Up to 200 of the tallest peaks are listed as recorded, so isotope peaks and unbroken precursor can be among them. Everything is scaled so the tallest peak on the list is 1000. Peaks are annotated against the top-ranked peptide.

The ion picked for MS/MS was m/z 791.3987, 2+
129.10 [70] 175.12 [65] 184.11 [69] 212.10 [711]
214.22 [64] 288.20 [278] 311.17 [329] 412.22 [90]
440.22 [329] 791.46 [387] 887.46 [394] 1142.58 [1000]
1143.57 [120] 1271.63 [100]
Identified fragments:
ion	m/z
y1	175.12
y2	288.20
y9	887.46
y12	1142.58
y13	1271.63
b2	212.10
b3	311.17
b4	440.22
a2	184.11
y12 M+1	1143.57
Putative peptide: PNVEPSAPASAASDLR (prob. 0.90)
Modifications: none
Calculated monoisotopic mass: 1580.7794 Da
Explained intensity: 85%
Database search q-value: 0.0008
Measured neutral mass: 1580.783 Da
Peptide ends: one end was not made by the enzyme
Order not fixed by the main ion series: P1-N2, P5-A7, P8-D14

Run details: This sample is of Microbacterium sp. origin. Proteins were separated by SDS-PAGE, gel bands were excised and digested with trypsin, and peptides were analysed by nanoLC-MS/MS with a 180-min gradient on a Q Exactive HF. Conditions of this sample: strain: HG3. Digested with trypsin. Recorded on Q Exactive HF.